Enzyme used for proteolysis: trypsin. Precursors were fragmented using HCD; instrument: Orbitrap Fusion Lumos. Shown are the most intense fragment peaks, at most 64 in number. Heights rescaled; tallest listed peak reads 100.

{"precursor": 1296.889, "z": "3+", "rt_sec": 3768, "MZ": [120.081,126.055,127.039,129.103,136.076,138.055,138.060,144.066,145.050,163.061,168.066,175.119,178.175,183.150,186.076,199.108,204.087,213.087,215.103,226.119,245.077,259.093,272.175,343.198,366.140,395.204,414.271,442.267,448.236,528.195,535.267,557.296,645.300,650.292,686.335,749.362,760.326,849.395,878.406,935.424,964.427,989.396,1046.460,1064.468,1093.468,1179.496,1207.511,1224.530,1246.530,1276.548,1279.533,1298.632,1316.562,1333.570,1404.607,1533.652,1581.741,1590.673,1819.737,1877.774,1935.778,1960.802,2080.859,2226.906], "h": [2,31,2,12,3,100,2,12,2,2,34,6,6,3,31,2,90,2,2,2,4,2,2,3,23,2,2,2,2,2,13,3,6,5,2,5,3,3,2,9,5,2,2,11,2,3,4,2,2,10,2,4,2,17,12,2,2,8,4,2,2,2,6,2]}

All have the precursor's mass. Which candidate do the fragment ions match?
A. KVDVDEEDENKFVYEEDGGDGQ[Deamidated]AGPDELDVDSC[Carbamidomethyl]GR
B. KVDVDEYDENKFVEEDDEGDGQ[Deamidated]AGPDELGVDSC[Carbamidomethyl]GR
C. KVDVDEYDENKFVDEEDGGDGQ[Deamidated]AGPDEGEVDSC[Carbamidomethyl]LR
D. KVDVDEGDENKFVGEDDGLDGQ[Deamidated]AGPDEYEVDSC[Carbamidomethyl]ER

Answer: C
Matched ions (b and y): 6 for A, 11 for B, 24 for C and 5 for D.

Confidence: 90%
Also possible: KVDVDEYDENKFVDEEDGGDGQAGPDEGEVDSC[Carbamidomethyl]LR isolated at M+1 (5%)
Peak assignments (best match):
* 120.08 = imm(F)
* 136.08 = imm(Y)
* 175.12 = y1
* 226.12 = AGP internal
* 343.20 = b3
* 414.27 = a4
* 442.27 = b4
* 448.24 = y3
* 528.20 = PDEGE internal
* 535.27 = y4
* 557.30 = b5
* 650.29 = y5
* 686.34 = b6
* 749.36 = y6
* 849.40 = b7
* 878.41 = y7
* 935.42 = y8
* 964.43 = b8
* 1046.46 = y9-18
* 1064.47 = y9
* 1093.47 = b9
* 1179.50 = y10
* 1207.51 = b10
* 1276.55 = y11
* 1333.57 = y12
* 1404.61 = y13
* 1533.65 = y14
* 1581.74 = b13
* 1590.67 = y15
* 1819.74 = y18